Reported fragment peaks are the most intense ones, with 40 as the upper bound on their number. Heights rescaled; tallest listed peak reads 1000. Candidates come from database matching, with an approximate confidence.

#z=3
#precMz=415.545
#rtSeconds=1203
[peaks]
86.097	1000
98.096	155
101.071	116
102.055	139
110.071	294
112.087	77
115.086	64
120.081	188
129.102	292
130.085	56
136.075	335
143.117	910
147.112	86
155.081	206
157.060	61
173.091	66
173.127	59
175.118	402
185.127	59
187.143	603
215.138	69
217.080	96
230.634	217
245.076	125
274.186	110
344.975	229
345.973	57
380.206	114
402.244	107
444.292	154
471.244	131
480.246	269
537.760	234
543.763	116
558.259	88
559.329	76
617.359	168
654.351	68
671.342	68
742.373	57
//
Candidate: [+57.0215]-LDEAAIDRER
ID confidence: high, 90%
Molecular formula: C50H85N17O20
Monoisotopic mass: 1243.6157 Da
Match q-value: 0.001
Species: Phaeodactylum tricornutum
Order not shown by the fragments: E3-A4, A5-D7, R8-E9
Peaks accounted for: 86.097 is Imm-L/I; 102.055 is Imm-E; 112.087 is Imm-R-NH3; 143.117 is a1; 175.118 is y1; 185.127 is AI internal; 217.080 is DE-CO internal; 230.634 is y3 2+; 245.076 is DE internal; 380.206 is y6 2+; 480.246 is y8 2+; 537.760 is y9 2+; 558.259 is y4-NH3; 671.342 is y5-NH3; 742.373 is y6-NH3

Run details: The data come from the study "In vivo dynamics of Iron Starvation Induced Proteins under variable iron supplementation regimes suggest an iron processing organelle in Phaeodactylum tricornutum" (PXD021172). The material is from Phaeodactylum tricornutum. Sample conditions: material: cells. Enzymatic digestion was performed using trypsin. The measurements were made on Q Exactive Plus.